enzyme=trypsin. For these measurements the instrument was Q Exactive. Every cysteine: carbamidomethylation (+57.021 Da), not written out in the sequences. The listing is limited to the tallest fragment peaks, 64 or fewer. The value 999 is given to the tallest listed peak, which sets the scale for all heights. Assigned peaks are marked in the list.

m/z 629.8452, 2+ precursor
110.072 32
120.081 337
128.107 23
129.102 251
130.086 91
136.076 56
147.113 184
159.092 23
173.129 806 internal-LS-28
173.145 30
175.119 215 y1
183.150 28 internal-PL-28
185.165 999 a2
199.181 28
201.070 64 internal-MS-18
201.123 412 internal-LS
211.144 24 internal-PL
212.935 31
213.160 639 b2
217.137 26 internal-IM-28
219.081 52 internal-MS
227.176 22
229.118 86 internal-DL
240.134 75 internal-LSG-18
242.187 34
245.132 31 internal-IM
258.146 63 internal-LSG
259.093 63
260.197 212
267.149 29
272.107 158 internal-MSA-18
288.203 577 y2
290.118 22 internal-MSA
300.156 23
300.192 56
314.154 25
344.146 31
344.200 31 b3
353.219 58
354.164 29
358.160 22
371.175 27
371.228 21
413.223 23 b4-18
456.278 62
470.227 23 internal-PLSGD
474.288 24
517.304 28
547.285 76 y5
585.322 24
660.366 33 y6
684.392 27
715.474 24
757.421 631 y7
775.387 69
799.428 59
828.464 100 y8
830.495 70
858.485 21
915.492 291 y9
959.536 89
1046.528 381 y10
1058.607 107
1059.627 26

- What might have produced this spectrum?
  1. VIMSAPLSGDLR	0.99

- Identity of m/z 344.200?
  m/z 344.200 is identified as b3, representing the first 3 residues (VIM), charge 1+.

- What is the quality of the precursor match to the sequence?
  Using the theoretical m/z of 629.8448, one obtains an error of +0.6 ppm.